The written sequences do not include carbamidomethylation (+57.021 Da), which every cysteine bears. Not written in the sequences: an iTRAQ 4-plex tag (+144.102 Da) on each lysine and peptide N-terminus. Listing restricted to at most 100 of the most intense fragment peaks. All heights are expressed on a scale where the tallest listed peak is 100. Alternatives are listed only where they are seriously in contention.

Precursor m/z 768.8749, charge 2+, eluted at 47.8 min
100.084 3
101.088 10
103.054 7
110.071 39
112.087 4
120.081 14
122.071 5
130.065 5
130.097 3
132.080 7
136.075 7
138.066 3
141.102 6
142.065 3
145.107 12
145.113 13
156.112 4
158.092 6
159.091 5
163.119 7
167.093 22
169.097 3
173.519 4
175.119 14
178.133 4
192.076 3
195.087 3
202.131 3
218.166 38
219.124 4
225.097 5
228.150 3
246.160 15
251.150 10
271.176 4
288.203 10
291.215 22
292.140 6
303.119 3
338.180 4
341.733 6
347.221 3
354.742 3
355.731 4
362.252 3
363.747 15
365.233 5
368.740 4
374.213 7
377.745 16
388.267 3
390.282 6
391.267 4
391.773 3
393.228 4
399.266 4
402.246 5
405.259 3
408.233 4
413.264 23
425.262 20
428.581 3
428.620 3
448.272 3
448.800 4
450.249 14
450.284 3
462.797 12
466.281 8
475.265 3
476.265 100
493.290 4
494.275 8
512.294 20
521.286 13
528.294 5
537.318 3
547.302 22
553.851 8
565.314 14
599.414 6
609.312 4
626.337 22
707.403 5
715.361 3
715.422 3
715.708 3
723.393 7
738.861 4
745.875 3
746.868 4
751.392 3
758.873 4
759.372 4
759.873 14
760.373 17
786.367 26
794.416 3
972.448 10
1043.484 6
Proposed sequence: TFTAWCNSHLR 99%
PTMs: only the fixed ones | Calculated mass: 1535.7425 Da | Cleavages seen: 10 of 10 | Measured neutral mass: 1535.735 Da
What each peak is:
175.119	y1
288.203	y2
425.262	y3
512.294	y4
626.337	y5
786.367	y6
972.448	y7
1043.484	y8
246.160	b1
393.228	b2
494.275	b3
565.314	b4
751.392	b5
158.092	y1-17
271.176	y2-17
408.233	y3-17
609.312	y5-17
476.265	b3-18
547.302	b4-18
365.233	a2
466.281	a3
537.318	a4
723.393	a5
759.873	prec-18(2+)
225.097	internal SH
251.150	internal HL
338.180	internal SHL
110.071	imm. H
112.087	imm. R-17
120.081	imm. F
159.091	imm. W
760.373	prec-18(2+) M+1

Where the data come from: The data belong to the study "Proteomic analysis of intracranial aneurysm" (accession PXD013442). Organism of origin: Homo sapiens. Sample details: material: brain vessel tissue; groups in itraq mix: control and three intracranial aneurysm subgroups (pooled). Digestion protease: trypsin. Mass spectrometer LTQ Orbitrap, fragmentation HCD.